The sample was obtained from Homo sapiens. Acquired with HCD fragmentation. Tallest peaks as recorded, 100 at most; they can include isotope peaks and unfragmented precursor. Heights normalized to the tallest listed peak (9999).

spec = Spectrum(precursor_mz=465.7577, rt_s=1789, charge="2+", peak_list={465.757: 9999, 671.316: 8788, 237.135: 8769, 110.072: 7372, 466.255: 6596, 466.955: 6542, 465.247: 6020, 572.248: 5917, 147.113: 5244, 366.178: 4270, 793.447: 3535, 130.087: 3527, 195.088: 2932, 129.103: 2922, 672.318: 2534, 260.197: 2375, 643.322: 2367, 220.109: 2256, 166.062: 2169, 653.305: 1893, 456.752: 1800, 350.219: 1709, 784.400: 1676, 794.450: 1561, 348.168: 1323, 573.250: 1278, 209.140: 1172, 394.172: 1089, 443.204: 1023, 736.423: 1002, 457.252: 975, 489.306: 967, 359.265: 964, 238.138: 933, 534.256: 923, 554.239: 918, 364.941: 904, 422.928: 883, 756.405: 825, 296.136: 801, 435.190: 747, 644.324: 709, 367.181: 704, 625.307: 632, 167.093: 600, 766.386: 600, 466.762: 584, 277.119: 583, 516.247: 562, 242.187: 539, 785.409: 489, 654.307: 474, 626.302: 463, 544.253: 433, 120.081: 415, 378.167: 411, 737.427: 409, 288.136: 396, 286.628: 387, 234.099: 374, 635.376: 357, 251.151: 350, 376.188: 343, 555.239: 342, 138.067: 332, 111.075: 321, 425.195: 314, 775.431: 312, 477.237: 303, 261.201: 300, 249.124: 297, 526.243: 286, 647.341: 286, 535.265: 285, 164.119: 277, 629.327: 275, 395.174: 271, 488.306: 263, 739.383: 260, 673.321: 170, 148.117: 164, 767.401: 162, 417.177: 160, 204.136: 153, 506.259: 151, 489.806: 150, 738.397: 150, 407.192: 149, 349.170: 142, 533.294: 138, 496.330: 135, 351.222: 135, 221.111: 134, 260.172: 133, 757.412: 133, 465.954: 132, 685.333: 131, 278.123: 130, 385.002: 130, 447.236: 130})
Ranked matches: {"HGTFEVIK": "99%"}
Calculated mass: 929.4971 Da
Mass error: +4.1 ppm
Share of listed intensity explained: 65%
Species: Homo sapiens
Precursor neutral mass: 929.501 Da
Residues the ladder does not order: none
Annotated peaks: precursor^2 at 465.757, b6 at 671.316, imm. H at 110.072, precursor^2 13C at 466.255, b5 at 572.248, y1 at 147.113, y7 at 793.447, y1-NH3 at 130.087, b2 at 195.088, y1-H2O at 129.103, b6 13C at 672.318, y2 at 260.197, a6 at 643.322, b6-H2O at 653.305, precursor-H2O^2 at 456.752, b7 at 784.400, y7 13C at 794.450, b5 13C at 573.250, b4 at 443.204, y6 at 736.423, precursor-H2O^2 13C at 457.252, y3 at 359.265, b5-H2O at 554.239, a7 at 756.405, b3 at 296.136, int. GTFE at 435.190, a6 13C at 644.324, a2 at 167.093, b7-H2O at 766.386, int. FE at 277.119, y2-H2O at 242.187, b7 13C at 785.409, b6-H2O 13C at 654.307, a5 at 544.253, imm. F at 120.081, int. TFE at 378.167, y6 13C at 737.427, b5^2 at 286.628, y5 at 635.376, int. FEV at 376.188, b5-H2O 13C at 555.239, imm. H 13C at 111.075, b4-H2O at 425.195, y7-H2O at 775.431, int. TFEV at 477.237, y2 13C at 261.201, int. TF at 249.124, y4 at 488.306, b6 13C2 at 673.321, y1 13C at 148.117, a7 13C at 757.412, int. FE 13C at 278.123